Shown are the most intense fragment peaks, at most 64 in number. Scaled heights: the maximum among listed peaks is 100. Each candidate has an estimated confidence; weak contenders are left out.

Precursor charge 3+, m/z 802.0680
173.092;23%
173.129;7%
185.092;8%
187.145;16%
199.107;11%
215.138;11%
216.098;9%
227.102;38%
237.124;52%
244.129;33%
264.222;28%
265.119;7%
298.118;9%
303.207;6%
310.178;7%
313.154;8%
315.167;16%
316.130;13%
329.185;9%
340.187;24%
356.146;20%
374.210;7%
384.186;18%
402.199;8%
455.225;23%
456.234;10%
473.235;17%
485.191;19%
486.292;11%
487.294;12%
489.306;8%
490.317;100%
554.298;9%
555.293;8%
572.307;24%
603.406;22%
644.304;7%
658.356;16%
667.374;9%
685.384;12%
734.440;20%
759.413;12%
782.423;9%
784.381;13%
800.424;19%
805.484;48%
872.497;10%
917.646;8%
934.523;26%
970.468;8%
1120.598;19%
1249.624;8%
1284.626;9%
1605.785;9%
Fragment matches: 264.22 [y2] | 490.32 [y4] | 603.41 [y5] | 734.44 [y6] | 805.48 [y7] | 934.52 [y8] | 1120.60 [y9] | 1249.62 [y10] | 173.09 [b2] | 244.13 [b3] | 315.17 [b4] | 402.20 [b5] | 473.24 [b6] | 572.31 [b7] | 685.38 [b8] | 800.42 [b9] | 384.19 [b5-H2O] | 455.23 [b6-H2O] | 554.30 [b7-H2O] | 667.37 [b8-H2O] | 199.11 [PE-CO internal] | 227.10 [PE internal] | 298.12 [EW-H2O internal] | 316.13 [EW internal] | 329.19 [ASAV internal] | 340.19 [LPE internal] | 356.15 [PEE internal] | 485.19 [PEEE internal]
Peptide call: TAAASAVLDPEEEWEAMLPELK[+4.0251] [very strong]
Error: +0.2 ppm
Explained intensity: 69%
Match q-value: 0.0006
Protein: Condensin complex subunit 1 (NCAPD2, Q15021)

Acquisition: Organism(s): Homo sapiens. Sample conditions: strain: HAP1; material: cells; dose: 5 µM; time: 4 hours; extract: diGly (ubiquitin remnant) peptide enrichment. The digest was prepared with trypsin. Run on Q Exactive Plus, fragmented with HCD.